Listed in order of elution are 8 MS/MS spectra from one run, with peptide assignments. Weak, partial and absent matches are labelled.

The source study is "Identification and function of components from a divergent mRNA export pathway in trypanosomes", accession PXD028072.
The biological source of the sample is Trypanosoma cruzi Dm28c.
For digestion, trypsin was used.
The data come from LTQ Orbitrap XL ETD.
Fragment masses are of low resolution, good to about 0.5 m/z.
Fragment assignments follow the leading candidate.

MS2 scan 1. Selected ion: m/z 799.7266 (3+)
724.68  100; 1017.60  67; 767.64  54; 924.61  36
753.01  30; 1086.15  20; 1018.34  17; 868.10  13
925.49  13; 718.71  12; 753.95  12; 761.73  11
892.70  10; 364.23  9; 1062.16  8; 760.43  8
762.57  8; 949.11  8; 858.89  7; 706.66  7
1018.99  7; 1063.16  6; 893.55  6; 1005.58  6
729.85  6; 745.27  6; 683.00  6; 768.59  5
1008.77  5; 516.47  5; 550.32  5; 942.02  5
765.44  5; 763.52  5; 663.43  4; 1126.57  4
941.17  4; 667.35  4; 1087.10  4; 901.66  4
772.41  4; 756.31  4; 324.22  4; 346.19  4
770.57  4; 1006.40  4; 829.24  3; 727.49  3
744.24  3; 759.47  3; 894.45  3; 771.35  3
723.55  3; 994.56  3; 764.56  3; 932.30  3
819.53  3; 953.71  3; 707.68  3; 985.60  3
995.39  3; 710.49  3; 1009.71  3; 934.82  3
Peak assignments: 346.19: b3-H2O; 364.23: b3; 516.47: y4; 550.32: b4; 663.43: b5; 718.71: y17-H2O^3 or y17-NH3^3; 724.68: y17^3; 753.01: y12^2 or b12-H2O^2; 761.73: b12^2; 819.53: b13^2; 868.10: y14^2; 924.61: y15^2; 1005.58: b16^2; 1017.60: y16^2; 1062.16: b17^2; 1086.15: y17^2
Best candidate: LLHWIS(+27.99)DNRETEDEDQLKK
Estimated confidence: fairly high
Precursor mass error: -1.2 ppm
Bond coverage: 9 of 18
Protein match: Uncharacterized protein (TCDM_06825, V5BFQ6)
Stretches of unproven order: S6-E12, E14-D15

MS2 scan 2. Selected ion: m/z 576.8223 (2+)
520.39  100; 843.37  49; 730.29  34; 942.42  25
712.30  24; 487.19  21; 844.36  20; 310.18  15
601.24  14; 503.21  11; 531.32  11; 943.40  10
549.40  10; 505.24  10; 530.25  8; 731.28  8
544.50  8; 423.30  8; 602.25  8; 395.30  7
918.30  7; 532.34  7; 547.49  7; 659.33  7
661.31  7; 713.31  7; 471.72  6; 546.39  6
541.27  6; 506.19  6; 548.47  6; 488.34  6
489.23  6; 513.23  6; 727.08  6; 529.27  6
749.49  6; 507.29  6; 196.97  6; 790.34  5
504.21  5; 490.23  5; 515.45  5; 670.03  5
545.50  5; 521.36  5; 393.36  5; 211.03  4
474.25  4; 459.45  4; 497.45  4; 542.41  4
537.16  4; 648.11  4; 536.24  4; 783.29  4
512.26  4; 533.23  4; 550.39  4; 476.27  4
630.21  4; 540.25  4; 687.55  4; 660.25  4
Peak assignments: 211.03: b2; 310.18: b3; 395.30: a4; 423.30: b4; 471.72: y8^2; 487.19: y4; 488.34: y4 M+1; 520.39: y9^2; 601.24: y5; 712.30: y6-H2O; 730.29: y6; 731.28: y6 M+1; 843.37: y7; 844.36: y7 M+1; 942.42: y8; 943.40: y8 M+1
Best candidate: LPVLT(+27.99)NPQSR
Estimated confidence: fairly high
Precursor mass error: +0.2 ppm
Bond coverage: 6 of 9
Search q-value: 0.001
Protein match: Importin N-terminal domain-containing protein (TCDM_07317, V5BAA2)
Stretches of unproven order: P7-R10

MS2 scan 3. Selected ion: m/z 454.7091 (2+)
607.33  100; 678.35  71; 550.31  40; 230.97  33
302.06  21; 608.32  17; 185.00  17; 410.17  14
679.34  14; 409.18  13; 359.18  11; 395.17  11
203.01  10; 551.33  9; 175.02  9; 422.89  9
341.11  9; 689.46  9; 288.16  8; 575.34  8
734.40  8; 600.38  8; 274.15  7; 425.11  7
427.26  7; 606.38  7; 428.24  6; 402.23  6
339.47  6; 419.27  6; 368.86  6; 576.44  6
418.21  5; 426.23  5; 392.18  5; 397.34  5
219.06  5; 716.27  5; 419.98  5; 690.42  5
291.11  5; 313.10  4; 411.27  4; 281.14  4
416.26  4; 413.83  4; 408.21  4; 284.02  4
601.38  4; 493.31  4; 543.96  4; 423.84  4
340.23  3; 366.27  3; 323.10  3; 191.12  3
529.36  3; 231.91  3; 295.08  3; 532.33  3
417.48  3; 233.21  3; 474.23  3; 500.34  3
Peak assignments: 175.02: y1; 203.01: a2; 230.97: b2; 274.15: a3; 284.02: b3-H2O; 288.16: y2; 302.06: b3; 341.11: b4-H2O; 359.18: b4; 418.21: y3-NH3; 474.23: b5; 532.33: y4-H2O; 550.31: y4; 551.33: y4 M+1; 607.33: y5; 608.32: y5 M+1; 678.35: y6; 679.34: y6 M+1; 716.27: b7-H2O; 734.40: b7
Best candidate: DDAGS(+27.99)FLR
Estimated confidence: fairly high
Precursor mass error: +0.1 ppm
Bond coverage: 6 of 7
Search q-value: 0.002
Stretches of unproven order: none

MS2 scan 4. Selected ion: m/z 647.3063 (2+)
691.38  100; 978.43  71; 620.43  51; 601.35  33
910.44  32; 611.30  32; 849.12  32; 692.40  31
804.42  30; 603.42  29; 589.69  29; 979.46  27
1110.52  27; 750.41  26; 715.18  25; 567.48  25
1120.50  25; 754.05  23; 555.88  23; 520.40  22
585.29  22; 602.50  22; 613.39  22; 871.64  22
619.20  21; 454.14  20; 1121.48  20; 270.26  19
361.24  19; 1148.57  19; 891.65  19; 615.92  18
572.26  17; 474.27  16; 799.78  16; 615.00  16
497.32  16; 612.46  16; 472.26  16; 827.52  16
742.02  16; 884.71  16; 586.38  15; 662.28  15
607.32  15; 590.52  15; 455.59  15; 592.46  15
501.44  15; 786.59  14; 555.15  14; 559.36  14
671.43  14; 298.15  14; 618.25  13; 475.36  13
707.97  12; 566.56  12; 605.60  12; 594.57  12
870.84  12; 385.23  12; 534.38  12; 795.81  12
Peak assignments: 298.15: b2-H2O; 361.24: y2; 385.23: b3-H2O; 472.26: b4-H2O; 474.27: y3; 585.29: b5-H2O; 603.42: b5; 691.38: y5; 692.40: y5 M+1; 804.42: y6; 891.65: y7; 978.43: y8; 979.46: y8 M+1
Best candidate: (+42.01)-WSSSIGC(+57.02)IWR
Estimated confidence: fairly high
Precursor mass error: +0.7 ppm
Bond coverage: 6 of 9
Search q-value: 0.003
Stretches of unproven order: W1-S2, G6-C7, W9-R10

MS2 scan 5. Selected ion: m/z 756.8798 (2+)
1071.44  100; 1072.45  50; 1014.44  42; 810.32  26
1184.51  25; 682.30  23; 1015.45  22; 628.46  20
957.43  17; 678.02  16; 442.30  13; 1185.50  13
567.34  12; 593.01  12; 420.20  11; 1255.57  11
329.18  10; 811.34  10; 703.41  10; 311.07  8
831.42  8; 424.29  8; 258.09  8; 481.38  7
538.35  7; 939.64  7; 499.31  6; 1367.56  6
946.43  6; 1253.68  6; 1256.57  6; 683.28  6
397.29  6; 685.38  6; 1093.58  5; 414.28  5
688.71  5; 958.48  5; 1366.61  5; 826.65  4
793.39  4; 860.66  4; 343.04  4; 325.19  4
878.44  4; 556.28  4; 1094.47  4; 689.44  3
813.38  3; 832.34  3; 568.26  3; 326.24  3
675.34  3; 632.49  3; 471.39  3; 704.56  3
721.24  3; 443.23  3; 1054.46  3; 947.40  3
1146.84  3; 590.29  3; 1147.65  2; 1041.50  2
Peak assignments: 258.09: b3; 311.07: b4-H2O; 329.18: b4; 414.28: a5; 420.20: y3; 424.29: b5-H2O; 442.30: b5; 443.23: b5 M+1; 471.39: a6; 481.38: b6-H2O; 499.31: b6; 538.35: b7-H2O; 556.28: b7; 567.34: y4; 568.26: y4 M+1; 593.01: y10^2; 628.46: y11^2; 675.34: a8; 678.02: y12^2; 682.30: y5; 683.28: y5 M+1; 685.38: b8-H2O; 703.41: b8; 704.56: b8 M+1; 793.39: y6-NH3; 810.32: y6; 811.34: y6 M+1; 813.38: b9-H2O; 831.42: b9; 832.34: b9 M+1; 946.43: b10; 947.40: b10 M+1; 957.43: y7; 958.48: y7 M+1; 1014.44: y8; 1015.45: y8 M+1; 1054.46: y9-NH3; 1071.44: y9; 1072.45: y9 M+1; 1093.58: b11; 1094.47: b11 M+1; 1184.51: y10; 1185.50: y10 M+1; 1253.68: b12; 1255.57: y11; 1256.57: y11 M+1; 1366.61: b13
Best candidate: SAVALGGFQDFC(+57.02)LK
Estimated confidence: high
Precursor mass error: +0.5 ppm
Bond coverage: 12 of 13
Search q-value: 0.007
Protein match: RNA helicase (TCDM_04204, V5B1V6)
Cleavage: one end was not made by the enzyme
Stretches of unproven order: S1-A2

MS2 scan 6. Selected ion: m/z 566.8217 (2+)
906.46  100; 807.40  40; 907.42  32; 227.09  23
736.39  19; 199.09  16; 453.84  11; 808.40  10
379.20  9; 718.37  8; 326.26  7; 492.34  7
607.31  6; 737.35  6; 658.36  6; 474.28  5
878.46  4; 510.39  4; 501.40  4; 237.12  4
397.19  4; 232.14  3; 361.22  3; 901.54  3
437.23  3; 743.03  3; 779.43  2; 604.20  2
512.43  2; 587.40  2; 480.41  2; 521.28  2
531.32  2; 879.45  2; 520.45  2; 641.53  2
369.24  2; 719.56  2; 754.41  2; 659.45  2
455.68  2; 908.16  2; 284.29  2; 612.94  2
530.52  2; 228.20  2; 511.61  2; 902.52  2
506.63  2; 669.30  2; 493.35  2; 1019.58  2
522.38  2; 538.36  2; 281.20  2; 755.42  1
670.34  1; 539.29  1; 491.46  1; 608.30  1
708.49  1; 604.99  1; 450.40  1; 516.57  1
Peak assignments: 199.09: a2; 227.09: b2; 232.14: y2; 326.26: b3; 361.22: y3-H2O; 369.24: a4; 379.20: y3; 397.19: b4; 453.84: y8^2; 474.28: y4-H2O; 492.34: y4; 493.35: y4 M+1; 510.39: y9^2; 607.31: y5; 608.30: y5 M+1; 718.37: y6-H2O; 719.56: y6-H2O M+1; 736.39: y6; 737.35: y6 M+1; 754.41: b7; 807.40: y7; 808.40: y7 M+1; 901.54: b8; 902.52: b8 M+1; 906.46: y8; 907.42: y8 M+1
Best candidate: IIVAT(+27.99)DLFGR
Estimated confidence: fairly high
Precursor mass error: +0.0 ppm
Bond coverage: 8 of 9
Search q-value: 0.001
Protein match: RNA helicase (TCDM_04204, V5B1V6)
Stretches of unproven order: G9-R10

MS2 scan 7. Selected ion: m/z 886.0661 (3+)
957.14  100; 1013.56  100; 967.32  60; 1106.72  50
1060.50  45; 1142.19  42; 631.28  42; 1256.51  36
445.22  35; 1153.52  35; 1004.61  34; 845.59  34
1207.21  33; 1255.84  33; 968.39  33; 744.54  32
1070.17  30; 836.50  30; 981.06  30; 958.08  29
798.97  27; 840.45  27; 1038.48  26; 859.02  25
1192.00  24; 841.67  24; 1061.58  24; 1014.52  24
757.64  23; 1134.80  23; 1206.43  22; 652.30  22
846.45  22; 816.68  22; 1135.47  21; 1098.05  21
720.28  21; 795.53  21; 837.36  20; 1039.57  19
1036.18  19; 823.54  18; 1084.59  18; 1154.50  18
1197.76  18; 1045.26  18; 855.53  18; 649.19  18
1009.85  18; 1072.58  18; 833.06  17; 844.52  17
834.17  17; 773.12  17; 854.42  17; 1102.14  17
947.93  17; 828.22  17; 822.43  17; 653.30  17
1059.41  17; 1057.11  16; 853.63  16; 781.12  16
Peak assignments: 445.22: b4; 631.28: b5; 649.19: y5; 720.28: y6; 798.97: y15^2; 836.50: b15-H2O^2; 845.59: b15^2; 957.14: y17^2; 967.32: y8; 968.39: y8 M+1; 1004.61: b18^2; 1013.56: y18^2; 1038.48: y9; 1039.57: y9 M+1; 1060.50: b8; 1061.58: b8 M+1; 1070.17: b19^2; 1106.72: y19^2; 1134.80: b20^2; 1135.47: y10-H2O; 1142.19: y20^2; 1153.52: y10; 1154.50: y10 M+1; 1255.84: b22^2
Best candidate: (+26.02)-AFEAWLC(+57.02)RPTSSADASC(+57.02)AMEIEK
Estimated confidence: fairly high
Precursor mass error: -0.1 ppm
Bond coverage: 13 of 22
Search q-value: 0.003
Protein match: Importin N-terminal domain-containing protein (TCDM_07317, V5BAA2)
Stretches of unproven order: A1-E3, C7-R8, P9-A13, S16-C17, I21-E22

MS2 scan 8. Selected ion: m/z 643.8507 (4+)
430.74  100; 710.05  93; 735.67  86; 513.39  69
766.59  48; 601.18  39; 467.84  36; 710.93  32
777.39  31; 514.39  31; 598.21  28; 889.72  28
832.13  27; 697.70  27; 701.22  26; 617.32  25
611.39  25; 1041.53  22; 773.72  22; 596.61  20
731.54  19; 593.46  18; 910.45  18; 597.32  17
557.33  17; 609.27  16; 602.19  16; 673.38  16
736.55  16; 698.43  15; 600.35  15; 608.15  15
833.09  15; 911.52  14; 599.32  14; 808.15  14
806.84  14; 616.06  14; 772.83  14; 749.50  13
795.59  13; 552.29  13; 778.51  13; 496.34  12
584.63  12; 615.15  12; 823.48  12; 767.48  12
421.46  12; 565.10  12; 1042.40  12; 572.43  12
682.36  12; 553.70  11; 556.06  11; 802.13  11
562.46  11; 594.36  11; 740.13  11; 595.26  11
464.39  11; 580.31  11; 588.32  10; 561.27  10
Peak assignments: 430.74: y11^3; 513.39: y4; 514.39: y4 M+1; 611.39: b6; 682.36: b7; 710.05: y12^2; 735.67: y19^3; 766.59: y13^2; 777.39: b8-H2O; 778.51: b8-H2O M+1; 795.59: b8; 832.13: y14^2; 889.72: y15^2; 910.45: b9; 1041.53: b10; 1042.40: b10 M+1
Best candidate: GPTLLEALDMLEPPVRPS(+27.99)DKPLR
Estimated confidence: medium